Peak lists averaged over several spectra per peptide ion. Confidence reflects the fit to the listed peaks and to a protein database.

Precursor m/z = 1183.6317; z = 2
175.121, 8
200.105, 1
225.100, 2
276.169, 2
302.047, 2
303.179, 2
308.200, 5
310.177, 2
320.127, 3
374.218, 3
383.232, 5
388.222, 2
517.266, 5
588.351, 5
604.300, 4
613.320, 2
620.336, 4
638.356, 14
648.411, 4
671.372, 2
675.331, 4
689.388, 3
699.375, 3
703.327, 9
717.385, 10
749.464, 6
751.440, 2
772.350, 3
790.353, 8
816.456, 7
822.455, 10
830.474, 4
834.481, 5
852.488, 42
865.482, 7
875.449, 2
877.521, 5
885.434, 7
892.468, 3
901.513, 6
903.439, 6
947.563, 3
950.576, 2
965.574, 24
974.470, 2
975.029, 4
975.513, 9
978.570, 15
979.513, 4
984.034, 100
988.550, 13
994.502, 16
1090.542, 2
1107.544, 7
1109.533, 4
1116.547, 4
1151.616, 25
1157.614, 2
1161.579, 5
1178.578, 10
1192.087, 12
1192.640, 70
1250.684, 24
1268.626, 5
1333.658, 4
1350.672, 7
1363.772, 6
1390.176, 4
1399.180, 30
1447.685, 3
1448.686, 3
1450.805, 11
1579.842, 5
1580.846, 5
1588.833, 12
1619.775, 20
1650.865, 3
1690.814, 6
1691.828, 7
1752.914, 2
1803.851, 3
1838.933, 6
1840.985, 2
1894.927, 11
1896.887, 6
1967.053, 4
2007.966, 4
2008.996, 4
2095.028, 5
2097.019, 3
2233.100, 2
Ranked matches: {"VDGKKSTAESIVYSALETLAQR": "almost certain, 99%"}
Molecular formula: C102H172N28O36; Intensity explained: 34%
Annotation:
y1 175.121
y2 303.179
y3 374.218
y5 588.351
y6 717.385
y7 830.474
y8 901.513
y9 988.550
y10 1151.616
y11 1250.684
y12 1363.772
y13 1450.805
y14 1579.842
y15 1650.865
y17 1838.933
y18 1967.053
y18++ 984.034
y18-H2O++ 975.029
y18-NH3++ 975.513
b7-NH3 699.375
b16-H2O++ 816.456
internal KSTA 388.222
y14 isotope 1580.846

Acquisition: Species sampled: Escherichia coli. Acquired with HCD fragmentation.